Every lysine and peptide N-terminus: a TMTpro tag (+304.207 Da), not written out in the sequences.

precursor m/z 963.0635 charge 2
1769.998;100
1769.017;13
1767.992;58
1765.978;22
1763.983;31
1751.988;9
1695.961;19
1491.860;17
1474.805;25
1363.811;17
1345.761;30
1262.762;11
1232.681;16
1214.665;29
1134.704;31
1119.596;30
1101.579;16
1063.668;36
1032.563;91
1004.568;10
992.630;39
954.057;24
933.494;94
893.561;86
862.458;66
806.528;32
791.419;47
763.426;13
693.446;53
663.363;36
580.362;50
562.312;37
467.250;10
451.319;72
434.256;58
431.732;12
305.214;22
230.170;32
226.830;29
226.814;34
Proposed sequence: EQTQAAVSLLEK [almost certain]
PTMs: only the fixed ones
Calculated monoisotopic mass: 1924.1126 Da
Precursor error: -0.1 ppm
Intensity explained: 75%
Cleavages seen: 11 of 11
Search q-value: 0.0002
Residues whose order the peaks leave open: none
Peaks accounted for: 305.214 whole tag; 434.256 b1; 451.319 y1; 562.312 b2; 580.362 y2; 663.363 b3; 693.446 y3; 763.426 a4; 791.419 b4; 806.528 y4; 862.458 b5; 893.561 y5; 933.494 b6; 954.057 parent-H2O 2+; 992.630 y6; 1004.568 a7; 1032.563 b7; 1063.668 y7; 1101.579 b8-H2O; 1119.596 b8; 1134.704 y8; 1214.665 b9-H2O; 1232.681 b9; 1262.762 y9; 1345.761 b10; 1363.811 y10; 1474.805 b11; 1491.860 y11

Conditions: The proteins underwent trypsin digestion. The spectra were recorded on Orbitrap Fusion Lumos.